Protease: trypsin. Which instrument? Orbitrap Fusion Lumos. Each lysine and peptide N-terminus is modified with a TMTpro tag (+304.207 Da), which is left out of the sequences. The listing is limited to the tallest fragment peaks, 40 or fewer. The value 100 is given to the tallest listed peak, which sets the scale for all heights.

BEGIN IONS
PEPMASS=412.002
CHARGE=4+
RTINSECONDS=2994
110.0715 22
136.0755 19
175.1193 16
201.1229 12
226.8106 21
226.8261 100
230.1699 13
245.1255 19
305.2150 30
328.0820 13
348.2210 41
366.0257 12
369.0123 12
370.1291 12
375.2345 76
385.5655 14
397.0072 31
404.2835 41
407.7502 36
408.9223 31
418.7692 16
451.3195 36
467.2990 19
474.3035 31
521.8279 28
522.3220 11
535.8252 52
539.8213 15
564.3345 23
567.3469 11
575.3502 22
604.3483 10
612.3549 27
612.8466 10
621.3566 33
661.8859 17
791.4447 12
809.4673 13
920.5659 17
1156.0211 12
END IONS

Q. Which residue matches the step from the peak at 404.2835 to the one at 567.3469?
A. The step is 163.0634; tyrosine (Y) has residue mass 163.0633 and matches it.

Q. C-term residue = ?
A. R, arginine.

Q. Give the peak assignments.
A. 175.1193 y1+, 375.2345 y3+, 474.3035 y4+, 575.3502 y5+, 809.4673 y7+, 539.8213 y9++, 621.3566 y10++, 404.2835 b1+, 567.3469 b2+, 418.7692 b4++, 467.2990 b5++, 535.8252 b6++, 245.1255 y2-NH3+, 791.4447 y7-H2O+, 612.3549 y10-H2O++, 612.8466 y10-NH3++, 407.7502 parent-NH3++++, 201.1229 internal-TV, 110.0715 Imm-H, 136.0755 Imm-Y, 305.2150 tag ion

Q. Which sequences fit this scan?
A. VYLRPHTVLSR (confidence 99%)

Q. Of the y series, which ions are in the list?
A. y1, y3, y4, y5, y7, y9 and y10.